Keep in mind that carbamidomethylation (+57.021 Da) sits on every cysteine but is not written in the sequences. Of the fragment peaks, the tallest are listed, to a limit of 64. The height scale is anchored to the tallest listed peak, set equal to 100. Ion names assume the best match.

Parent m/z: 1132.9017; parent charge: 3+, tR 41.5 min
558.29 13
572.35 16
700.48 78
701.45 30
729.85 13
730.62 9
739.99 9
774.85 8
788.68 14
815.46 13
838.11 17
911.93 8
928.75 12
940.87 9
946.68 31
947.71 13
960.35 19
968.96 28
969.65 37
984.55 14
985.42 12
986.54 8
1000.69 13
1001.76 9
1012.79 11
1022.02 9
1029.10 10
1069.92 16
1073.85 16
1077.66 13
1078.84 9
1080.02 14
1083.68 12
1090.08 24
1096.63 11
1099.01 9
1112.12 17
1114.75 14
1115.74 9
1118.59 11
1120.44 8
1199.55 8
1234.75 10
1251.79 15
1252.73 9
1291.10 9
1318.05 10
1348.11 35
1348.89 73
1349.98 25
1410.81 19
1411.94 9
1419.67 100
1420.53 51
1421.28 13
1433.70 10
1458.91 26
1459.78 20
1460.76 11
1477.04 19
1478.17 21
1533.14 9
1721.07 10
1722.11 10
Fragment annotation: b6 at 558.29 | y6 at 700.48 | y6 iso1 at 701.45 | b16++ at 788.68 | y7 at 815.46 | b17++ at 838.11 | b18++ at 911.93 | y8 at 928.75 | y26+++ at 946.68 | y17++ or b19-H2O++ at 960.35 | b20++ at 1012.79 | y30+++ at 1080.02 | y31+++ at 1099.01 | b12 at 1251.79 | b12 iso1 at 1252.73 | b25++ at 1291.10 | b26++ at 1348.11 | y26++ at 1419.67 | y13 at 1458.91 | y13 iso1 at 1459.78 | y27++ or b15 at 1477.04 | y15 at 1721.07 | y15 iso1 at 1722.11
Sequence: TGGVQN[Deamidated]GITRHEGPAVVFDSQDEALDGIINRK selected as M+2
Posterior probability: 0.55
Measured neutral mass: 3395.683 Da (M+2 peak)

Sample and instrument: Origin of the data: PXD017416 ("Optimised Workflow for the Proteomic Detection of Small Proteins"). Taxonomy: Bacillus subtilis subsp. subtilis str. 168. The sample: strain: 168 trp+; material: cells (intracellular proteins); extract: Lys-C digest; method: LTQ Orbitrap Elite, CID. The spectra were recorded with CID fragmentation. Expect fragment mass errors of up to 0.5 m/z.